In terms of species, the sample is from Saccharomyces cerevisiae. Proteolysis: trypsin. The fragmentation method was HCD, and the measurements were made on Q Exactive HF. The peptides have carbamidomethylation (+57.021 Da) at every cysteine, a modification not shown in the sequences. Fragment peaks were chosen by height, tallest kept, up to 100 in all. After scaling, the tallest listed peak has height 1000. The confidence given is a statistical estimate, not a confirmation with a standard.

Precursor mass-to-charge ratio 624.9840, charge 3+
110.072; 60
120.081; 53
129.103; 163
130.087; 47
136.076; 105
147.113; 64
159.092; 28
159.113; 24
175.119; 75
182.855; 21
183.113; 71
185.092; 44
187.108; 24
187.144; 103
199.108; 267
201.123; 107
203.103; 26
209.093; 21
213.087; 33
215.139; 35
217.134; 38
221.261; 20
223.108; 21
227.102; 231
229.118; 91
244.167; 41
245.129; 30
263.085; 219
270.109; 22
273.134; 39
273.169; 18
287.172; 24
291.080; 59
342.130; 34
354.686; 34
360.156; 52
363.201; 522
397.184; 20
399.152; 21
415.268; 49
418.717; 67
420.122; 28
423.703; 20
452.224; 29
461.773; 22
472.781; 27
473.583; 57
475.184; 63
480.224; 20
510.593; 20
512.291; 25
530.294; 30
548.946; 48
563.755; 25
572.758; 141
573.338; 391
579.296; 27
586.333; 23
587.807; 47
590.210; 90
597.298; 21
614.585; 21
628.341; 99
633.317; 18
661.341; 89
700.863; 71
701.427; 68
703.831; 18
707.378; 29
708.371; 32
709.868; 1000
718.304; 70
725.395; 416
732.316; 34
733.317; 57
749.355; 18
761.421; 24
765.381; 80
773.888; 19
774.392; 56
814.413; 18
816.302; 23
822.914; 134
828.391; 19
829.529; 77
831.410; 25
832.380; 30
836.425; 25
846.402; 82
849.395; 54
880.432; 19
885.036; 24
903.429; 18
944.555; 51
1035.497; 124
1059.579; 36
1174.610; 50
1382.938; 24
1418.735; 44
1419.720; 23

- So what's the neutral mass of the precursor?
  The expression (m/z − 1.00728) × 3 evaluates to 1871.930 Da.

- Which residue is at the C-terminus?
  Arginine, symbol R.

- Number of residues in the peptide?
  Residue count: 16.

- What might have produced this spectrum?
  IDPEPFDDDKKPSTLR (0.99)

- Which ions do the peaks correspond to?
  120.08: Imm-F; 175.12: y1; 201.12: a2; 229.12: b2; 287.17: y5²⁺; 342.13: internal-DPE; 360.16: internal-PFD; 415.27: y7²⁺; 472.78: y8²⁺; 475.18: internal-PFDD; 530.29: y9²⁺; 548.95: y14³⁺; 573.34: y5; 579.30: y10-NH3²⁺; 587.81: y10²⁺; 590.21: internal-PFDDD; 661.34: y11²⁺; 700.86: y12-H2O²⁺; 701.43: y6; 709.87: y12²⁺; 718.30: internal-PFDDDK; 765.38: y13-H2O²⁺; 774.39: y13²⁺; 814.41: y14-NH3²⁺; 822.91: y14²⁺; 829.53: y7; 880.43: y15²⁺; 944.56: y8; 1059.58: y9; 1174.61: y10; 1418.74: y12